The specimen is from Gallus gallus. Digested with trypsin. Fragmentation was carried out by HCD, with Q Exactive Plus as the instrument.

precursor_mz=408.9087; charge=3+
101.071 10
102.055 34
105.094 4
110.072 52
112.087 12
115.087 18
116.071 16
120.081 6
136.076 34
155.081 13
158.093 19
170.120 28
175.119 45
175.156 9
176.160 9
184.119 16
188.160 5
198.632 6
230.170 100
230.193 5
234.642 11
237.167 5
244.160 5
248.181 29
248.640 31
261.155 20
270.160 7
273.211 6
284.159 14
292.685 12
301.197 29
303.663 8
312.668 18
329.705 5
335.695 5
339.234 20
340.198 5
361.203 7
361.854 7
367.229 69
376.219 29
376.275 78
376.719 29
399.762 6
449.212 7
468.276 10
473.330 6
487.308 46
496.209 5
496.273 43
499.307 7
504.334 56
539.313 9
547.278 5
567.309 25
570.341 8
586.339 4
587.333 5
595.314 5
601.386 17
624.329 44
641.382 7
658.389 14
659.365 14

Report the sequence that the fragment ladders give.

The neutral mass calculated from the precursor m/z 408.9087 and charge 3+ is 1223.704 Da.

y ladder (C-terminus first), start = water + proton (19.018):
y1 376.275: +357.257 = K(+229.16)
y2 504.334: +128.059 = Q
y3 601.386: +97.052 = P
The last y ion falls 623.33 short of MH+, which corresponds to a stretch of undetermined residues

From a start of one proton (1.007), the b ions read from the N-terminal end:
b1 367.229: +366.222 = H with the terminal +229.16
b2 496.273: +129.044 = E
b3 567.309: +71.036 = A
b4 624.329: +57.020 = G
Delta mass, final b ion to full peptide (MH+ minus water): 582.37 = a stretch of undetermined residues

So the match is [TMT6plex]-HEAGPQK[TMT6plex], and its mass works out to 1223.703 Da.

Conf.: high
Ion assignments: [(376.28, "y1"), (504.33, "y2"), (601.39, "y3"), (301.20, "y3++"), (329.71, "y4++"), (367.23, "b1"), (184.12, "b1++"), (496.27, "b2"), (248.64, "b2++"), (567.31, "b3"), (284.16, "b3++"), (624.33, "b4"), (312.67, "b4++"), (487.31, "y2-NH3"), (244.16, "y2-NH3++"), (292.69, "y3-NH3++"), (641.38, "y4-NH3"), (303.66, "b4-H2O++"), (339.23, "a1"), (468.28, "a2"), (539.31, "a3"), (155.08, "int GP"), (101.07, "immonium Q"), (102.06, "immonium E"), (110.07, "immonium H"), (230.17, "intact tag")]